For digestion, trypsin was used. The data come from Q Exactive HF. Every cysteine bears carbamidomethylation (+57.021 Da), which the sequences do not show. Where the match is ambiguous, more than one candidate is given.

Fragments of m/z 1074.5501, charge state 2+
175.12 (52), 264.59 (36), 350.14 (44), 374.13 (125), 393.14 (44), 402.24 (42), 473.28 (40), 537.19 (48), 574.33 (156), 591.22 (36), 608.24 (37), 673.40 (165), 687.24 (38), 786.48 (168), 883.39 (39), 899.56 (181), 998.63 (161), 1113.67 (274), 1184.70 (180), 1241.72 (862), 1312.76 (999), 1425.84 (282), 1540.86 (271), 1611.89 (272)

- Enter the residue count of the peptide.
  22 residues long.

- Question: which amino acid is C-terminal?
  It is arginine (R).

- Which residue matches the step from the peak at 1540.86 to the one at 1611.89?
  Between the peaks lies a gap of 71.03, matching alanine (A), for which the residue mass is 71.04.

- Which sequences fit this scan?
  GSNDYADIAGADVIIVTAGVAR, probability 99%

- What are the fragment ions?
  - y14, 1312.76
- y13, 1241.72
- y15, 1425.84
- y11, 1113.67
- y17, 1611.89
- y16, 1540.86
- y9, 899.56
- y12, 1184.70
- y8, 786.48
- y7, 673.40
- y10, 998.63
- y6, 574.33
- b4, 374.13
- y1, 175.12
- b5, 537.19
- internal DYA, 350.14
- internal NDY, 393.14
- y4, 402.24
- y5, 473.28
- b6, 608.24